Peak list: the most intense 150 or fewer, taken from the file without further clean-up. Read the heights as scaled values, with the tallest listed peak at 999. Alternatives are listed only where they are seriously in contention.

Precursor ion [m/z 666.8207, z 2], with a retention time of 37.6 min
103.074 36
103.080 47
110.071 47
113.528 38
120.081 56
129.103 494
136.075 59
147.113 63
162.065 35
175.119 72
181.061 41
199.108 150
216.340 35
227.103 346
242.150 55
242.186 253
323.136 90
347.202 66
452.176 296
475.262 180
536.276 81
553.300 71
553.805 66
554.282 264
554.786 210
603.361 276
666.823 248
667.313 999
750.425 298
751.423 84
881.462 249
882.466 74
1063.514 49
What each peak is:
imm F: 120.08
y1: 175.12
internal-PE-CO: 199.11
internal-PE: 227.10
b3: 323.14
y3: 347.20
b4: 452.18
y4: 475.26
y9(2+): 554.28
y9(2+) 13C: 554.79
y5: 603.36
parent(2+): 666.82
y6: 750.43
y6 13C: 751.42
y7: 881.46
y7 13C: 882.47
What it could be:
- [-17.0265]-QNPEMFKQTAR [99%]
Mods: cyclisation to pyroglutamate on the N-terminus
Chemical formula: C57H89N17O18S
Precursor mass error: -1.8 ppm
Intensity explained: 55%
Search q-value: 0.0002
Protein match: Ubiquitin-conjugating enzyme E2 K (UBE2K, P61086)
Protein positions: 136-146
Species: Homo sapiens
Order not fixed by the main ion series: Q1-N2, T9-A10

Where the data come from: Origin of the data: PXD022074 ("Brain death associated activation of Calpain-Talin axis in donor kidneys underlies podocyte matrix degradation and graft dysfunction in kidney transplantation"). The origin of the sample is Homo sapiens. Recorded for this sample: run type: fraction series; material: kidney cortex biopsy, pooled; fraction: gel slice 19. enzyme=trypsin. Spectra from Q Exactive HF.